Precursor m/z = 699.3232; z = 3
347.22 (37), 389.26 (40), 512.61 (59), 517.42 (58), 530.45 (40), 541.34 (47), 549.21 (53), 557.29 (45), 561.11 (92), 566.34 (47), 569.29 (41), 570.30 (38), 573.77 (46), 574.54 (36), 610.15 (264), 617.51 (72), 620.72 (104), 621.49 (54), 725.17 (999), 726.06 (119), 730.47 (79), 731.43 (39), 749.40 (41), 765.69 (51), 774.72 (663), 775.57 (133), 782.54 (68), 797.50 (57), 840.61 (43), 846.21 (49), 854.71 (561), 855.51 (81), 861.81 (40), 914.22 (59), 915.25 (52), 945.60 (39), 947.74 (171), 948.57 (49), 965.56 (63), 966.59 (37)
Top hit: SDWC(+57.02)VTGGSSGGYGALHLGSK
Confidence: 99%
PTMs: carbamidomethylation on C4 | Elemental formula: C89H134N26O31S | Calculated mass: 2094.9429 Da | Explained intensity: 60% | Bond coverage: 10 of 20 | Source protein: Probable Enterochelin esterase (Bd1622, Q6MMK6)
Ions assigned:
389.26	b3+
530.45	y11++
541.34	y5+
549.21	b4+
617.51	y13++
725.17	y16++
749.40	b6+
774.72	y17++
782.54	y8+
854.71	y18++
945.60	y9+
947.74	y19++

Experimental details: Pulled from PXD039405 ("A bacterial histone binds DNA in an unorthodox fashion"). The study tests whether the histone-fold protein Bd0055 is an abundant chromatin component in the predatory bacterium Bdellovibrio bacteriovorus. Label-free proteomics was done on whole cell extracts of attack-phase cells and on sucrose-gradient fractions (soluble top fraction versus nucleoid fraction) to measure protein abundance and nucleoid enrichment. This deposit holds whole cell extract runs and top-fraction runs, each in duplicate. The sample: organism: Bdellovibrio bacteriovorus; material: cells; extract: sucrose gradient top fraction (soluble cytosolic proteins); method: LTQ Orbitrap Velos, CID, 120 min stepped gradient. The protease here was trypsin. Fragmentation mode: CID. Fragment masses are of low resolution, good to about 0.5 m/z.